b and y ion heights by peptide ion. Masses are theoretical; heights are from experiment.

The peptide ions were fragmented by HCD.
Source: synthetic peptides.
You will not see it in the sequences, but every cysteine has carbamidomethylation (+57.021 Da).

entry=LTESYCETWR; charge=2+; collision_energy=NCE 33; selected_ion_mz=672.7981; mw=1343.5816
(175.1190,180) <y1>;
(215.1390,370) <b2>;
(344.1816,60) <b3>;
(361.1983,150) <y2>;
(376.1632,40) <y5++>;
(431.2137,30) <b4>;
(457.6949,50) <y6++>;
(462.2459,260) <y3>;
(501.2109,10) <y7++>;
(591.2885,270) <y4>;
(616.2560,10) <y9++>;
(751.3192,690) <y5>;
(914.3825,490) <y6>;
(984.3979,30) <b8>;
(1001.4146,1000) <y7>;
(1130.4572,890) <y8>;
(1231.5048,290) <y9>

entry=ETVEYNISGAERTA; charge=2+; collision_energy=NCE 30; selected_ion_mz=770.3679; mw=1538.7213
(231.0975,180) <b2>;
(330.1660,100) <b3>;
(347.2037,90) <y3>;
(459.2086,130) <b4>;
(476.2463,70) <y4>;
(547.2834,60) <y5>;
(604.3049,320) <y6>;
(691.3369,1000) <y7>;
(804.4210,390) <y8>;
(918.4639,580) <y9>;
(1081.5272,520) <y10>;
(1193.5321,40) <b11>;
(1210.5698,370) <y11>;
(1309.6383,120) <y12>

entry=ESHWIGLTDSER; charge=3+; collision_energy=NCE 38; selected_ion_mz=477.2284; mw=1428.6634
(175.1190,490) <y1>;
(217.0819,180) <b2>;
(304.1616,250) <y2>;
(354.1408,520) <b3>;
(391.1936,1000) <y3>;
(506.2205,770) <y4>;
(540.2201,220) <b4>;
(607.2682,840) <y5>;
(653.3042,50) <b5>;
(710.3256,240) <b6>;
(720.3522,90) <y6>;
(777.3737,120) <y7>;
(823.4097,30) <b7>

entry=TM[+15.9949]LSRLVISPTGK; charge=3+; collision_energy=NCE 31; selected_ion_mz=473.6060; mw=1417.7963
(147.1128,160) <y1>;
(201.6210,20) <y4++>;
(204.1343,180) <y2>;
(245.1370,20) <y5++>;
(249.0903,170) <b2>;
(303.1574,40) <b5++>;
(305.1819,50) <y3>;
(359.6995,90) <b6++>;
(402.2347,300) <y4>;
(409.2336,40) <b7++>;
(485.8058,10) <y9++>;
(489.2667,250) <y5>;
(509.2917,20) <b9++>;
(529.3218,270) <y10++>;
(585.8639,1000) <y11++>;
(602.3508,340) <y6>;
(605.3076,50) <b5>;
(659.3816,210) <y12++>;
(701.4192,30) <y7>;
(718.3916,80) <b6>;
(814.5033,20) <y8>;
(817.4600,60) <b7>;
(930.5441,20) <b8>;
(1017.5761,20) <b9>

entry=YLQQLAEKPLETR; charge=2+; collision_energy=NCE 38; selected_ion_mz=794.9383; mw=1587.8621
(175.1190,460) <y1>;
(276.1666,620) <y2>;
(277.1547,320) <b2>;
(372.2242,60) <y6++>;
(405.2092,280) <y3>;
(533.2719,130) <b4>;
(615.3461,950) <y5>;
(713.4066,60) <y12++>;
(743.4410,690) <y6>;
(872.4836,470) <y7>;
(943.5208,1000) <y8>;
(1056.6047,620) <y9>;
(1184.6633,370) <y10>;
(1312.7219,160) <y11>;
(1313.7100,100) <b11>

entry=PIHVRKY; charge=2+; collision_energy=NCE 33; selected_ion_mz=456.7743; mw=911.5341
(182.0812,40) <y1>;
(211.1441,80) <b2>;
(310.1761,30) <y2>;
(348.2030,60) <b3>;
(351.7059,800) <y5++>;
(366.2374,30) <b6++>;
(408.2480,160) <y6++>;
(466.2773,100) <y3>;
(565.3456,390) <y4>;
(702.4045,1000) <y5>;
(815.4886,200) <y6>

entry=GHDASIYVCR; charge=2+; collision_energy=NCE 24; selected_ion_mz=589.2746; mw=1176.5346
(175.1190,80) <y1>;
(195.0876,780) <b2>;
(310.1146,330) <b3>;
(335.1496,80) <y2>;
(381.1517,230) <b4>;
(434.2180,130) <y3>;
(468.1837,100) <b5>;
(560.7639,180) <y9++>;
(581.2678,150) <b6>;
(597.2814,440) <y4>;
(710.3654,220) <y5>;
(744.3311,80) <b7>;
(797.3975,500) <y6>;
(843.3995,70) <b8>;
(868.4346,360) <y7>;
(983.4615,1000) <y8>;
(1003.4302,30) <b9>

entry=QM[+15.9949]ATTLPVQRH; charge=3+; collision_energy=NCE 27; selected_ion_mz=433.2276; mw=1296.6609
(156.0768,70) <y1>;
(220.6219,20) <y3++>;
(276.1013,30) <b2>;
(312.1779,30) <y2>;
(318.6824,880) <y5++>;
(375.2245,60) <y6++>;
(425.7483,50) <y7++>;
(440.2365,320) <y3>;
(448.1860,30) <b4>;
(476.2722,70) <y8++>;
(511.7907,160) <y9++>;
(539.3049,260) <y4>;
(549.2337,110) <b5>;
(585.3084,20) <y10++>;
(636.3576,1000) <y5>;
(662.3178,70) <b6>;
(749.4417,30) <y6>;
(850.4894,20) <y7>

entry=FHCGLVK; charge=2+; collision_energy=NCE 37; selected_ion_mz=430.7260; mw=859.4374
(147.1128,650) <y1>;
(246.1812,280) <y2>;
(285.1346,1000) <b2>;
(357.1918,360) <y6++>;
(359.2653,30) <y3>;
(416.2867,130) <y4>;
(445.1653,200) <b3>;
(502.1867,260) <b4>;
(576.3174,350) <y5>;
(615.2708,180) <b5>;
(713.3763,80) <y6>

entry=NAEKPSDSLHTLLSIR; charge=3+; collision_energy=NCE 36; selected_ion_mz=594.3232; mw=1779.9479
(175.1190,270) <y1>;
(186.0873,330) <b2>;
(288.2030,30) <y2>;
(315.1299,220) <b3>;
(375.2350,180) <y3>;
(420.2585,230) <y7++>;
(488.3191,260) <y4>;
(520.3166,30) <y9++>;
(540.2595,30) <b10++>;
(601.4032,430) <y5>;
(621.3461,150) <y11++>;
(669.8724,660) <y12++>;
(702.4509,1000) <y6>;
(733.9199,140) <y13++>;
(742.3366,40) <b7>;
(829.3687,40) <b8>;
(839.5098,560) <y7>;
(942.4527,90) <b9>;
(952.5938,40) <y8>;
(1039.6259,110) <y9>;
(1154.6528,40) <y10>;
(1241.6848,110) <y11>;
(1338.7375,90) <y12>

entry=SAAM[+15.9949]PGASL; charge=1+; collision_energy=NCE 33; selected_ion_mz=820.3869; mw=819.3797
(159.0764,70) <b2>;
(219.1339,40) <y2>;
(230.1135,320) <b3>;
(290.1711,30) <y3>;
(347.1925,20) <y4>;
(377.1489,140) <b4>;
(444.2453,1000) <y5>;
(531.2231,30) <b6>;
(591.2807,30) <y6>;
(602.2603,40) <b7>

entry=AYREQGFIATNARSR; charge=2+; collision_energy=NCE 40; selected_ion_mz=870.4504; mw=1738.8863
(175.1190,1000) <y1>;
(235.1077,747) <b2>;
(262.1510,676) <y2>;
(391.2088,944) <b3>;
(418.2521,113) <y3>;
(426.7036,169) <b7++>;
(483.2456,99) <b8++>;
(489.2892,113) <y4>;
(520.2514,437) <b4>;
(546.7991,85) <y10++>;
(569.2880,183) <b10++>;
(603.3322,85) <y5>;
(610.8284,169) <y11++>;
(648.3100,268) <b5>;
(661.8280,85) <b12++>;
(675.3497,268) <y12++>;
(704.3798,99) <y6>;
(705.3315,225) <b6>;
(739.8786,676) <b13++>;
(775.4169,183) <y7>;
(783.3946,563) <b14++>;
(852.3999,789) <b7>;
(888.5010,99) <y8>;
(965.4839,620) <b8>;
(1035.5695,70) <y9>;
(1036.5210,479) <b9>;
(1092.5908,141) <y10>;
(1137.5687,183) <b10>;
(1220.6494,113) <y11>;
(1251.6117,282) <b11>;
(1322.6488,127) <b12>;
(1349.6920,99) <y12>;
(1565.7819,70) <b14>

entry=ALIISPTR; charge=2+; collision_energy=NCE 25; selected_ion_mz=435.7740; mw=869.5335
(185.1284,460) <b2>;
(298.2125,290) <b3>;
(343.7134,140) <y6++>;
(373.2194,120) <y3>;
(400.2554,10) <y7++>;
(411.2966,40) <b4>;
(460.2514,800) <y4>;
(498.3286,10) <b5>;
(573.3355,1000) <y5>;
(686.4196,660) <y6>